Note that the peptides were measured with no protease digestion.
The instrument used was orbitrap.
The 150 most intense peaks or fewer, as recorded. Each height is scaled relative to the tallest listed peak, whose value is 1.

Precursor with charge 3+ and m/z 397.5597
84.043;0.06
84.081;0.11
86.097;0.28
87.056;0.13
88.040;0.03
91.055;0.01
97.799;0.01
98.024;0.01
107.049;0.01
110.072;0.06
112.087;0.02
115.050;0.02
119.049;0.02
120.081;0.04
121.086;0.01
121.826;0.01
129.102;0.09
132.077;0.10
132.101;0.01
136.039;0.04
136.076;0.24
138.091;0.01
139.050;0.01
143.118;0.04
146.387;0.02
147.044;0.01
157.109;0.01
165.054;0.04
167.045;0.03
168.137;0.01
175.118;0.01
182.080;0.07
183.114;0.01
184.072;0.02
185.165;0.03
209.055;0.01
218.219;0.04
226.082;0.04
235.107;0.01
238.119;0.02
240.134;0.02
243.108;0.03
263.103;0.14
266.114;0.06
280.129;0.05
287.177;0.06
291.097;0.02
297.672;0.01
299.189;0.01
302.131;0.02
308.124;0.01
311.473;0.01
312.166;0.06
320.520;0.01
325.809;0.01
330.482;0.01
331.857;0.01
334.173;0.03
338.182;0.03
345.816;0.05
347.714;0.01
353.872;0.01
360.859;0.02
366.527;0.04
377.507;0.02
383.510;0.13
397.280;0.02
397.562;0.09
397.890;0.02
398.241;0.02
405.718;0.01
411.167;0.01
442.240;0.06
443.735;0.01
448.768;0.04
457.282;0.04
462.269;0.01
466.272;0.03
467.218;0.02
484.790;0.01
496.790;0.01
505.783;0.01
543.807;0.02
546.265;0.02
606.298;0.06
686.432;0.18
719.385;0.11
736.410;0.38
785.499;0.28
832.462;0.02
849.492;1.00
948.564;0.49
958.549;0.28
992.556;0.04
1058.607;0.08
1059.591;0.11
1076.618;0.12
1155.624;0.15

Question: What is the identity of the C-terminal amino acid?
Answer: Tyrosine, Y.

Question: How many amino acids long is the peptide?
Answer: 9 amino acid residues.

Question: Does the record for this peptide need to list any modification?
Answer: Negative.

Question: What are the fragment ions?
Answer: Imm-E-18 at 84.043; Imm-L/I at 86.097; a1 at 87.056; Imm-R-17 at 112.087; Imm-Y at 136.076; y1 at 182.080; b2-17 at 226.082; b2 at 243.108; y4^2 at 312.166; y2 at 338.182; y7-17^2 at 466.272; y3 at 467.218; b8-17^2 at 496.790; y4-17 at 606.298; y5-17 at 719.385; y5 at 736.410; y6-17 at 832.462; y6 at 849.492; y7 at 948.564; b8-17 at 992.556; y8-18 at 1058.607; y8-17 at 1059.591; y8 at 1076.618

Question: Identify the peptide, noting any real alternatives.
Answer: NQVIIRERY (99%)

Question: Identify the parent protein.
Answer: Pleckstrin homology domain-containing family B member 2 (PLEKHB2, Q96CS7), residues 186 to 194.

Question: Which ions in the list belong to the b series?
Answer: b2.

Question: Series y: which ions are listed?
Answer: y1, y2, y3, y4, y5, y6, y7 and y8.